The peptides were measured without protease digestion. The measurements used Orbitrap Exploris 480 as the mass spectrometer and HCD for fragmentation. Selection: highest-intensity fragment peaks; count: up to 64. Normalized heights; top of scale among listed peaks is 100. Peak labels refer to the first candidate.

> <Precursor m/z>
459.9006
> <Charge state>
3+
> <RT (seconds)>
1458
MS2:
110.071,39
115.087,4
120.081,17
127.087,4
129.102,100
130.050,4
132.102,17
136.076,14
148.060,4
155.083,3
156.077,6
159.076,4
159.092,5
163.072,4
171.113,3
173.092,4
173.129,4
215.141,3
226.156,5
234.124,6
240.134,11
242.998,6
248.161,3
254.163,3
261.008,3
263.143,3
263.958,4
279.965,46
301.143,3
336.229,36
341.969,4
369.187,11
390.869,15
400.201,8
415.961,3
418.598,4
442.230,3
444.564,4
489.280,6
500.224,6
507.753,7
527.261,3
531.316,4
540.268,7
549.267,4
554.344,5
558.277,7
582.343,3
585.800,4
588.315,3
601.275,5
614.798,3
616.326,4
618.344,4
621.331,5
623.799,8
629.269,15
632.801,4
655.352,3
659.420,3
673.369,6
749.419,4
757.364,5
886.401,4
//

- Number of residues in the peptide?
  Residue count: 11.

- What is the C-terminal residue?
  Leucine or isoleucine, symbol L/I.

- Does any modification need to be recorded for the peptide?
  None to report.

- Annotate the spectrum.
  y1 +L at 132.10; y2 +M at 263.14; y5 +EKT at 621.33; y6 +K at 749.42; b2 +PR at 254.16; b3 +D at 369.19; b4 +M at 500.22; b5 +E at 629.27; b6 +K at 757.36; b7 +E at 886.40; b8++ +K at 507.75; b9++ +T at 558.28; b10++ +M at 623.80; b9-H2O++ at 549.27; b10-H2O++ at 614.80; a5 at 601.28

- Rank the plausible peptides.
  PRDMEKEKTML (confidence 99%)

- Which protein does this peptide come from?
  BH3-interacting domain death agonist (BID, P55957, Homo sapiens), residues 139 to 149.

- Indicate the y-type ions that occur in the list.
  y1, y2, y5 and y6.

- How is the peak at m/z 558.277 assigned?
  For m/z 558.277, the assignment is b9++: the first 9 residues (PRDMEKEKT), charge 2+.